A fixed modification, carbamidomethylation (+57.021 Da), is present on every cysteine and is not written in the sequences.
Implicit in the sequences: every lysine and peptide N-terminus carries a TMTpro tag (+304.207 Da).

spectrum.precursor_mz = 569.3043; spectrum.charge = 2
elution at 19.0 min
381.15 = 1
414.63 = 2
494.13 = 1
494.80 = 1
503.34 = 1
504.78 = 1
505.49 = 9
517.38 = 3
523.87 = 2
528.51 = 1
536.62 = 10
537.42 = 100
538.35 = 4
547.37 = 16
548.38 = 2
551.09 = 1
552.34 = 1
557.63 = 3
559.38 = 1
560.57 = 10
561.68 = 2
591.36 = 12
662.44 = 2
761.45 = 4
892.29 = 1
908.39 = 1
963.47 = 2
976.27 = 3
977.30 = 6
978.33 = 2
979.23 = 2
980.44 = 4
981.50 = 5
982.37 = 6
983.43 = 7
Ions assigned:
y5	547.37
b3	591.36
p-H2O^2+	560.57
b5	761.45
b7	963.47
y5 isotope	548.38
Sequence: GNDAVMAR
Confidence in the match: almost certain
Modified residues: only the fixed ones
Formula: C40[13C]7H81N13[15N]2O15S
Precursor error: +0.7 ppm
Explained intensity: 20%
Bond coverage: 3 of 7
From protein: Cytoplasmic aconitate hydratase (ACO1, P21399)
Position in protein: 714-721
Precursor neutral mass: 1136.594 Da
Residues the ladder does not order: G1-D3, A4-V5, M6-A7

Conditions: Species: Homo sapiens. Conditions of this sample: material: cultured cells; health: pancreatic ductal adenocarcinoma (KRAS mutant); extract: total peptides (global proteome); multiplexed conditions: SCH772984 1 uM vs vehicle (DMSO), 1 h and 24 h; fraction: 8. Proteolysis: trypsin. Acquisition: CID on Orbitrap Fusion Lumos. The fragment scans are low resolution (about ±0.5 m/z).